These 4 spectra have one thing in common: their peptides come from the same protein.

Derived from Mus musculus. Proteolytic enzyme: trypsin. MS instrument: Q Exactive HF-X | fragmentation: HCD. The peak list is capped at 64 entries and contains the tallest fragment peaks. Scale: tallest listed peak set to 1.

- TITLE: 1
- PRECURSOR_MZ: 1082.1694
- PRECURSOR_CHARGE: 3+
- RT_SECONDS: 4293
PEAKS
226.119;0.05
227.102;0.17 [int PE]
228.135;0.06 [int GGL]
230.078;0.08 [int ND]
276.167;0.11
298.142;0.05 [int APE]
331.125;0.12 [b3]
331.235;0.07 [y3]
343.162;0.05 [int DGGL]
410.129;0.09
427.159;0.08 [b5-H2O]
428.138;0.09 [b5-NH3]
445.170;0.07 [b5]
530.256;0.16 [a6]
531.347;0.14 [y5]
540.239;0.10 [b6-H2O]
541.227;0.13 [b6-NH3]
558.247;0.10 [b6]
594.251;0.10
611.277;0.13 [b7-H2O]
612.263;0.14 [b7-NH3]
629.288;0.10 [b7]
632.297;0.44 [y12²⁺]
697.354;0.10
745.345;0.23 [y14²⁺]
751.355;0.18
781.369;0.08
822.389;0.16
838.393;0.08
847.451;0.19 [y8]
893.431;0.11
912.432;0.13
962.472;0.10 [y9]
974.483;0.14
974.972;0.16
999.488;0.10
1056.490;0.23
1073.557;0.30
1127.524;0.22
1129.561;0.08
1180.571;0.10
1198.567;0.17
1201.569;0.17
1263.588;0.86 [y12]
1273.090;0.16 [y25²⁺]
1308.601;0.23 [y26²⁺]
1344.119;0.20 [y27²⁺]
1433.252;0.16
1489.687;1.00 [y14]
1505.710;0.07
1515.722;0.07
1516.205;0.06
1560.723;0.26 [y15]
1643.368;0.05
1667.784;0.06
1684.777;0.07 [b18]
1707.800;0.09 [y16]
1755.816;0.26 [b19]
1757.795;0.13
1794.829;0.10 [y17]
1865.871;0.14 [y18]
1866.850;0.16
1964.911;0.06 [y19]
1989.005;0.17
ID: TNDGGLAAGSPAMHVASFAPEPCTDNSDSLIAK
Chance of being right: 0.99

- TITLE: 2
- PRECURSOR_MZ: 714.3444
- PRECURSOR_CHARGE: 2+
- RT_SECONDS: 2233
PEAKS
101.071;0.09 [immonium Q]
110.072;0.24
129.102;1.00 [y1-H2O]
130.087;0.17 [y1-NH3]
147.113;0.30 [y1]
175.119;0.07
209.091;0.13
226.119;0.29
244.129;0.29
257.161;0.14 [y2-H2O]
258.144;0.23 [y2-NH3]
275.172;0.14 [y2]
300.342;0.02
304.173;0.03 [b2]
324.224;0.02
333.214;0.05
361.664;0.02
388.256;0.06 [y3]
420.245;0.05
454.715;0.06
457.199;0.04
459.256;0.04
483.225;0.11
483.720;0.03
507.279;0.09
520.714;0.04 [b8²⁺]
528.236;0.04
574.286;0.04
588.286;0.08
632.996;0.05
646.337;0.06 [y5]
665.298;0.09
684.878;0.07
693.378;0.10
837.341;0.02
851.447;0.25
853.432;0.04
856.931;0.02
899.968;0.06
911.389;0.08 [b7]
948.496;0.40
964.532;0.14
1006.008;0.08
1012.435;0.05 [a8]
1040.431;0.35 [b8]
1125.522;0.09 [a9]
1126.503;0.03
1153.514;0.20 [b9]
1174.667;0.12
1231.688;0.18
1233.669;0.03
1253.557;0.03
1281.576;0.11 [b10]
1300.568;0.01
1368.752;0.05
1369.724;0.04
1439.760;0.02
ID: FRSFEDEEIQK
Chance of being right: 0.99

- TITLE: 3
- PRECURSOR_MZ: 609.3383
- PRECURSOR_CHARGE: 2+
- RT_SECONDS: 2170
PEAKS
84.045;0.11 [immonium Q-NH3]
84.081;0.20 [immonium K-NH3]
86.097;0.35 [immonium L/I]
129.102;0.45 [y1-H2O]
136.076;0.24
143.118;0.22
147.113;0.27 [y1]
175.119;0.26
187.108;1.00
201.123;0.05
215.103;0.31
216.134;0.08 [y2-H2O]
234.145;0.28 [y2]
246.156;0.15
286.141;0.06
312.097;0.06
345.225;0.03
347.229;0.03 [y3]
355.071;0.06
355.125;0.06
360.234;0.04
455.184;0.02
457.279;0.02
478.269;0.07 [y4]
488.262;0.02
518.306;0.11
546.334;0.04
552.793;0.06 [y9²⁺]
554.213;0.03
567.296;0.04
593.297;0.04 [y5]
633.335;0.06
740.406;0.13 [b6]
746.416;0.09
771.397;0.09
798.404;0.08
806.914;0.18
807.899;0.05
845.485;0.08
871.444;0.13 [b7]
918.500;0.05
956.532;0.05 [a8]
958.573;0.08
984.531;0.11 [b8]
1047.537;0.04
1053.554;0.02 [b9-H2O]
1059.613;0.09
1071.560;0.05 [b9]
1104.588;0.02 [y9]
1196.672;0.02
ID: INQRLDMLSK
Chance of being right: 0.99
Likely interfering peptide: DVACGANHTLVLDSQKR/3 at m/z 609.64, with y1 175.119, b2 215.103, b3 286.141, y4 518.306, y5 633.335, y6 746.416, y7 845.485, y8 958.573, y9 1059.613, y10 1196.672

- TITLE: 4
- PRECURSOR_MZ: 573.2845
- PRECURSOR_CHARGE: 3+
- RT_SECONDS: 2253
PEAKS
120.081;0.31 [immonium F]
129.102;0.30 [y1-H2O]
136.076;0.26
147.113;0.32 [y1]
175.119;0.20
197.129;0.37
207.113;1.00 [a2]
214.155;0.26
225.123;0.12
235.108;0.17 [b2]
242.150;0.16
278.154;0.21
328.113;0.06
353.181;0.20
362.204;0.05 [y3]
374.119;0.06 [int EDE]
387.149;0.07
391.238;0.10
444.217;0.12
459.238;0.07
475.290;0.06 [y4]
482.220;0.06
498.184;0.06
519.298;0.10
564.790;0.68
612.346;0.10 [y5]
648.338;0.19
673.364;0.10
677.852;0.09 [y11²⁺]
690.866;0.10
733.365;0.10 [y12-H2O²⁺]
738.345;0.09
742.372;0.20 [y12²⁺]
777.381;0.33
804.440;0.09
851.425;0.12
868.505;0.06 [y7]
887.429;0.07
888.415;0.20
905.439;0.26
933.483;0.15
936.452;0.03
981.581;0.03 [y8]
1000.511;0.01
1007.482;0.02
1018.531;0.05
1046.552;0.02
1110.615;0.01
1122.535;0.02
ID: SFEDEEIQKHLQSK
Chance of being right: 0.99

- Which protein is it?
  A-kinase anchor protein 8 (Akap8, Q9DBR0).

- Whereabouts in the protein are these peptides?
  TNDGGLAAGSPAMHVASFAPEPCTDNSDSLIAK (63-95), INQRLDMLSK (96-105), FRSFEDEEIQK (394-404), SFEDEEIQKHLQSK (396-409).

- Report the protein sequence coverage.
  9% coverage, from 59 of 687 residues.